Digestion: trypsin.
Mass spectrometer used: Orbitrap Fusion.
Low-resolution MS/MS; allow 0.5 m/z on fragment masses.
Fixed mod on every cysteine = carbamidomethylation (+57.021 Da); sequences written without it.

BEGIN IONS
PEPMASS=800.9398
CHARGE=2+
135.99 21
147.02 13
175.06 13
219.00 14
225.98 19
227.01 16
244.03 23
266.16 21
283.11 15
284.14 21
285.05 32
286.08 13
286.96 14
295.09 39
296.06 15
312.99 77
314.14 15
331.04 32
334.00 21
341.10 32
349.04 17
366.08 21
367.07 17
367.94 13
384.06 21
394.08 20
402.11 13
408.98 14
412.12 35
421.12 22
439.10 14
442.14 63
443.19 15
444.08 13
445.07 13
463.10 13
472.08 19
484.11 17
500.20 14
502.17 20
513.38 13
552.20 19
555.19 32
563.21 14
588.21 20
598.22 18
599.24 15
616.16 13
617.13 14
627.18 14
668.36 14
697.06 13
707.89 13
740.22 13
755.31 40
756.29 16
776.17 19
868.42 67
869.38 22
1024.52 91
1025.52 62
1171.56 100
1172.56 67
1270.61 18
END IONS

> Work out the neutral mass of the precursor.
The value is 1599.865 Da, the product of (m/z − 1.00728) and 2.

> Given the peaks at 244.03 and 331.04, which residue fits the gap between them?
Peak-to-peak difference 87.01; matches serine (S), residue mass 87.03.

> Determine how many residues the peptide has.
15 residues long.

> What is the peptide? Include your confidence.
- ENSVFGVLSLITGHK, probability 99%

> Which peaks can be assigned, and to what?
147.02 = y1+, 225.98 = b2-H2O+, 244.03 = b2+, 266.16 = y2-H2O+, 284.14 = y2+, 312.99 = b3-H2O+, 331.04 = b3+, 341.10 = y3+, 402.11 = a4+, 412.12 = b4-H2O+, 442.14 = y4+, 443.19 = y4+ M+1, 555.19 = y5+, 616.16 = b6-H2O+, 617.13 = b6-NH3+, 668.36 = y6+, 755.31 = y7+, 756.29 = y7+ M+1, 868.42 = y8+, 869.38 = y8+ M+1, 1024.52 = y10+, 1025.52 = y10+ M+1, 1171.56 = y11+, 1172.56 = y11+ M+1, 1270.61 = y12+